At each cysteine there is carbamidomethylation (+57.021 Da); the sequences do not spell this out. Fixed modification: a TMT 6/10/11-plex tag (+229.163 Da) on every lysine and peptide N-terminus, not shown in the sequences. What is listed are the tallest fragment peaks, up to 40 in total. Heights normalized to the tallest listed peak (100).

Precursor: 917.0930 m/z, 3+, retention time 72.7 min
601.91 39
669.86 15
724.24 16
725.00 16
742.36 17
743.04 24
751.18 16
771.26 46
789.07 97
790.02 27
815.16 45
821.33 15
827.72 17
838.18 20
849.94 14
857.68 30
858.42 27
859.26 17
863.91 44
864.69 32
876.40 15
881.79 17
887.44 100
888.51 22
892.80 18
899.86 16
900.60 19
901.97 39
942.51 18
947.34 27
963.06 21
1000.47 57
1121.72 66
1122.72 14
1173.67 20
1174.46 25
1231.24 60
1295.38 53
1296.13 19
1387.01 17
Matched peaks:
- y6, 751.18
- y8 +PV, 947.34
- y10 +PE, 1173.67
- b9(2+), 601.91
- b12(2+) +SGT, 724.24
- b13(2+) +E, 789.07
- b15(2+) +PE, 901.97
- b17(2+) +PV, 1000.47
- b18(2+) +Y(ph), 1121.72
- b21(2+) +SME, 1295.38
Interpretation: AELSYRGPVSGTEPEPVY(ph)SMEAA (good)
Modifications: phosphorylation on Y18
Precursor error: +0.5 ppm
Backbone bonds with an ion: 7 of 22
Protein match: Src substrate cortactin (CTTN, Q14247)
Taxon: Homo sapiens
Termini: one end was not made by the enzyme
Residues whose order the peaks leave open: A1-V9, S10-T12, P14-E15, P16-V17, S19-E21

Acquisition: The sample was taken from Homo sapiens. The sample: material: washed platelets; clinical group: healthy; extract: phosphotyrosine immunoaffinity enriched peptides. Proteolytic enzyme: trypsin. These are CID spectra acquired on Orbitrap Fusion ETD. Expect fragment mass errors of up to 0.5 m/z.